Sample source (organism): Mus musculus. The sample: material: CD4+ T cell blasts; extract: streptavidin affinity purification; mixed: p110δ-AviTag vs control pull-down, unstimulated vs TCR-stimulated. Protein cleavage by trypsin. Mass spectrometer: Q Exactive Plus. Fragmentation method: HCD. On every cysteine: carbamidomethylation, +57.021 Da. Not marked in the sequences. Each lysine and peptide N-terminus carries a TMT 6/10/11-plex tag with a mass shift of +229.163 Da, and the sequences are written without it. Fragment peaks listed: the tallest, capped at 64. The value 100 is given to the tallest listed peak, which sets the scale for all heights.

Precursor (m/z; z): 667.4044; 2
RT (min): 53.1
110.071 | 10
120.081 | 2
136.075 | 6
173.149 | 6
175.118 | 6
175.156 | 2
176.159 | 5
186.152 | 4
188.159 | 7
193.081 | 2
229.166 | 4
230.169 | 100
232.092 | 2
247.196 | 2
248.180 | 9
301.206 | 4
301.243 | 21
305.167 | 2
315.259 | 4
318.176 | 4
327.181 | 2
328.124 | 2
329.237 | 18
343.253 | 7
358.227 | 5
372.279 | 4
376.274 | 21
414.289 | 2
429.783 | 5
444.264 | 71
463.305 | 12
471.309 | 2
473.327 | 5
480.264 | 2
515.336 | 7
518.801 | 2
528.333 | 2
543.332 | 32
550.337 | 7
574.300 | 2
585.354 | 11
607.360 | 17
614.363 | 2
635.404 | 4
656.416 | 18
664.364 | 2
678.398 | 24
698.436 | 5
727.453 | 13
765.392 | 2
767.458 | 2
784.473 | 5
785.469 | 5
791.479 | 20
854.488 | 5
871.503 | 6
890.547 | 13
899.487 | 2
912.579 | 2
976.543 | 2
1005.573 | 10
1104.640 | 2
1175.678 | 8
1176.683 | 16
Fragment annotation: 376.274 = y1 +K, 463.305 = y2 +S, 550.337 = y3 +S, 607.360 = y4 +G, 678.398 = y5 +A, 791.479 = y6 +I, 890.547 = y7 +V, 1005.573 = y8 +D, 329.237 = b1 +V, 444.264 = b2 +D, 543.332 = b3 +V, 656.416 = b4 +I, 727.453 = b5 +A, 784.473 = b6 +G, 871.503 = b7 +S, 301.243 = a1, 515.336 = a3, 232.092 = int GSS, 230.169 = tag ion
Best hit: VDVIAGSSK, almost certain, 99%
Mods: only the fixed ones | Theoretical neutral mass: 1332.8019 Da | Matched intensity: 69% | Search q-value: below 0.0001 | Taxon: Mus musculus | Precursor neutral mass: 1332.794 Da